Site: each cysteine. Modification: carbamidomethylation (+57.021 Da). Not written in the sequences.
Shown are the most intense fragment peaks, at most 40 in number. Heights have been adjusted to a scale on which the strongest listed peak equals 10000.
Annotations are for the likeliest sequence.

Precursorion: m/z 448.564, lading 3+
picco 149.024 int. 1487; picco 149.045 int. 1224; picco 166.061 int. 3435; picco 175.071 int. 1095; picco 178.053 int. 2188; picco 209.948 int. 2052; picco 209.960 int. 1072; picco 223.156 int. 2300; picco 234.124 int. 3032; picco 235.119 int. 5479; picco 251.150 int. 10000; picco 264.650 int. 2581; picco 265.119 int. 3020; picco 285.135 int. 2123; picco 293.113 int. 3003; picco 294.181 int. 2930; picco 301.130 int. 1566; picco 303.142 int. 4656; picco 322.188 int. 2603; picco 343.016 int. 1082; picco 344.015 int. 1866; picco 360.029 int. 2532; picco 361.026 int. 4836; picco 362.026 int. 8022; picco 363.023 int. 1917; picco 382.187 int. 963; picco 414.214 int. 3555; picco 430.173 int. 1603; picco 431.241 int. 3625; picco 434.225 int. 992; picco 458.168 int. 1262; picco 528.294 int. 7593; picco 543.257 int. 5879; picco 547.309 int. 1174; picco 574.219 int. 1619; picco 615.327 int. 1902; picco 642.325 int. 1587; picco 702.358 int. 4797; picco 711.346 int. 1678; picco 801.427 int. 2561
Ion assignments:
  175.071 internal SS
  223.156 a2+
  235.119 internal PH
  251.150 b2+
  264.650 y4++
  265.119 internal YE-CO
  285.135 internal HF
  293.113 internal YE
  294.181 y2+
  301.130 internal HY
  382.187 internal PHF
  414.214 b3+
  430.173 internal HYE
  431.241 y3+
  528.294 y4+
  543.257 b4+
  615.327 y5+
  642.325 b5+
  702.358 y6+
  711.346 b6-H2O+
  801.427 y7+
Best candidate: LHYEVSSPHFK
Probability: 0.99
Modified residues: none
Formula: C63H90N16O17
Calculated monoisotopic mass: 1342.6670 Da
Bond coverage: 8 of 10

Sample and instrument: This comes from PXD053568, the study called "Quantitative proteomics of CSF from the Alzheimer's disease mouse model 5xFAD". The sample was taken from Mus musculus. Recorded for this sample: material: cerebrospinal fluid. Digestion enzyme: trypsin. Spectra were acquired by HCD fragmentation; the instrument was Q Exactive HF.